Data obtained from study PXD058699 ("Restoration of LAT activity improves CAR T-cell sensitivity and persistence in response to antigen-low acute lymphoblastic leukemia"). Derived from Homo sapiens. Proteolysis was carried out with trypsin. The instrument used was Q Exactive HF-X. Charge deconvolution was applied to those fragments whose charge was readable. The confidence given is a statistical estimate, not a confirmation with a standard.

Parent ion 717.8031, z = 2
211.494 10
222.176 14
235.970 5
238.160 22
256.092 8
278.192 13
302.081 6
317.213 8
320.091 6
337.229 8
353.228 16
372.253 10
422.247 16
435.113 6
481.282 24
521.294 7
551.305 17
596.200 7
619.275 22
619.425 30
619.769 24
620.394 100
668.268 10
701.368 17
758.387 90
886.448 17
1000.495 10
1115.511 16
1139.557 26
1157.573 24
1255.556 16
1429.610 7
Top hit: DGM[+15.9949]DNQGGYGSVGR[+6.0201]
Chance of being right: 0.99
PTMs: oxidation on M3 and a heavy SILAC label on R14
Elemental formula: C49[13C]6H85N19O24S
Intensity explained: 38%
Cleavages seen: 8 of 13
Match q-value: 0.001
Protein's organism: Homo sapiens
Measured neutral mass: 1433.592 Da
Residues whose order the peaks leave open: D1-M3, G8-Y9, G10-S11, G13-R14
Peaks accounted for:
211.494 10 n/a
222.176 14 n/a
235.970 5 n/a
238.160 22 y2+
256.092 8 b3-CH4SO+
278.192 13 n/a
302.081 6 b3-H2O+
317.213 8 n/a
320.091 6 b3+
337.229 8 y3+
353.228 16 n/a
372.253 10 n/a
422.247 16 n/a
435.113 6 b4+
481.282 24 y5+
521.294 7 n/a
551.305 17 n/a
596.200 7 n/a
619.275 22 n/a
619.425 30 n/a
619.769 24 n/a
620.394 100 n/a
668.268 10 n/a
701.368 17 y7+
758.387 90 y8+
886.448 17 y9+
1000.495 10 y10+
1115.511 16 y11+
1139.557 26 n/a
1157.573 24 n/a
1255.556 16 n/a
1429.610 7 n/a